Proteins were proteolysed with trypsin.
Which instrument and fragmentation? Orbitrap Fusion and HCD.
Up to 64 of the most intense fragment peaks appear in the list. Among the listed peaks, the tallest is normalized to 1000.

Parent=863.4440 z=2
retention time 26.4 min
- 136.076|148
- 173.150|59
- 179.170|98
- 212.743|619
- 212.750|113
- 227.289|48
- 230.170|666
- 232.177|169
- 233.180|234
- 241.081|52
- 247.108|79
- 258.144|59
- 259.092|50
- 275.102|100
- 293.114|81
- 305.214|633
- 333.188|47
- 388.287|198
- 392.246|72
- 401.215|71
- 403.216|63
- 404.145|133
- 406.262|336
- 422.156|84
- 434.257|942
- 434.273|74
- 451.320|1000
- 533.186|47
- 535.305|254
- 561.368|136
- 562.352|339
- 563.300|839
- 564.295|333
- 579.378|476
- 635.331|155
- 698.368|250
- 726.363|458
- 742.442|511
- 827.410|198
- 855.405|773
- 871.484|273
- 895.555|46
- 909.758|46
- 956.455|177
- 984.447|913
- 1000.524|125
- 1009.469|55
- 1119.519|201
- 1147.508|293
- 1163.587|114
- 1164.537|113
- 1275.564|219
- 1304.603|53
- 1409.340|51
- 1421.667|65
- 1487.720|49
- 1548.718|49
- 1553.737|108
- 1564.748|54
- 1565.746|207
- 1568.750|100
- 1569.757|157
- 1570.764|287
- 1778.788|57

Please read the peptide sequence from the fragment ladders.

Neutral mass 1724.873 Da (precursor m/z 863.4440, 2+).

For the y series, read from the C-terminus and start from water plus a proton (19.018):
y1 451.320: +432.302 = K(+304.21)
y2 579.378: +128.058 = Q
y3 742.442: +163.064 = Y
y4 871.484: +129.042 = E
y5 1000.524: +129.040 = E
y6 1163.587: +163.063 = Y
From the last y ion up to MH+: 562.29 = a gap consistent with E + E, after taking off the terminal +304.21

b ladder from the N-terminus, baseline proton = 1.007:
b1 434.257: +433.250 = E with the terminal +304.21
b2 563.300: +129.043 = E
b3 726.363: +163.063 = Y
b4 855.405: +129.042 = E
b5 984.447: +129.042 = E
b6 1147.508: +163.061 = Y
b7 1275.564: +128.056 = Q
Delta mass, final b ion to full peptide (MH+ minus water): 432.31 = K(+304.21)

This spectrum was matched to [TMTpro]-EEYEEYQK[TMTpro], which has a computed mass of 1724.875 Da.

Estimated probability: 99%
Identified fragments:
y1	451.32
y2	579.38
y3	742.44
y4	871.48
y5	1000.52
y6	1163.59
b1	434.26
b2	563.30
b3	726.36
b4	855.41
b5	984.45
b6	1147.51
b7	1275.56
y2-H2O	561.37
y2-NH3	562.35
a1	406.26
a2	535.31
a3	698.37
a4	827.41
a5	956.46
a6	1119.52
internal EE-H2O	241.08
internal EE	259.09
internal EY-H2O	275.10
internal EY	293.11
internal EYE-H2O	404.15
internal EYE	422.16
Y immonium	136.08
intact tag	305.21